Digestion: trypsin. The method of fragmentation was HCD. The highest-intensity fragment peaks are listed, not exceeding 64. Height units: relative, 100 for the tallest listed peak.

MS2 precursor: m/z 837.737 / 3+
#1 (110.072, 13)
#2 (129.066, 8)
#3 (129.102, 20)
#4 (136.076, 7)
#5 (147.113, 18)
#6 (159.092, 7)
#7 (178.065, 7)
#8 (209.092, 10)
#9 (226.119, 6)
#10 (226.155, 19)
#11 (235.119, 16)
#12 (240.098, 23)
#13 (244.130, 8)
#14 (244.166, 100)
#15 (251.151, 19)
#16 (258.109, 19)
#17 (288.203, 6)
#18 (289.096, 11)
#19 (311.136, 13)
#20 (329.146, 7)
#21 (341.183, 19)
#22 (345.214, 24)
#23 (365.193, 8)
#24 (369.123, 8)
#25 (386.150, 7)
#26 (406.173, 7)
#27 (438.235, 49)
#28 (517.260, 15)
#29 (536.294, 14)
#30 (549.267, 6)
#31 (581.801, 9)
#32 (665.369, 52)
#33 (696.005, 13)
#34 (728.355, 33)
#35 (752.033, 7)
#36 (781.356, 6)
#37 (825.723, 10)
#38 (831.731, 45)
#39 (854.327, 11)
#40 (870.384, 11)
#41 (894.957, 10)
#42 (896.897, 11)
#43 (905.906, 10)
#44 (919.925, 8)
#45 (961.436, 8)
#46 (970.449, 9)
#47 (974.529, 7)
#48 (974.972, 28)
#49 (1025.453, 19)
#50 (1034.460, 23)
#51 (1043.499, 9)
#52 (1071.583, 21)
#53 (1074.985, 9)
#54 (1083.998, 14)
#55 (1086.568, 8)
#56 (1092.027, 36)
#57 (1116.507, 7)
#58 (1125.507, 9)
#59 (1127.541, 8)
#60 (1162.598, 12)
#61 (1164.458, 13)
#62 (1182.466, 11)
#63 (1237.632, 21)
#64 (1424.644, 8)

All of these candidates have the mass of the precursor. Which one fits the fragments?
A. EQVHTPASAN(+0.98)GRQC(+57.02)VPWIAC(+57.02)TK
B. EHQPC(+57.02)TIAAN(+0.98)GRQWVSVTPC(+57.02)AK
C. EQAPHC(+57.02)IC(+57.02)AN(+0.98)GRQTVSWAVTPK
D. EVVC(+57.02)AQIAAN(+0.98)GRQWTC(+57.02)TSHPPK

EQAPHC(+57.02)IC(+57.02)AN(+0.98)GRQTVSWAVTPK, labeled C. For the b and y ions, the match counts are 4 for A, 1 for B, 15 for C and 2 for D.

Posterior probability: 0.99
Peak assignments:
immonium H 110.072
y1-H2O 129.102
y1 147.113
immonium W 159.092
y2-H2O 226.155
int. PH 235.119
b2-H2O 240.098
y2 244.166
b2 258.109
b3-H2O 311.136
b3 329.146
y3 345.214
y12^2 665.369
y19^3 728.355
y20^3 752.033
prec-H2O^3 831.731
y16^2 894.957
b16-H2O^2 896.897
b16^2 905.906
y17^2 974.972
b18-H2O^2 1025.453
b18^2 1034.460
y18^2 1043.499
b19-H2O^2 1074.985
b19^2 1083.998
y19^2 1092.027
b20-H2O^2 1125.507
y20^2 1127.541
b10-H2O 1164.458
b10 1182.466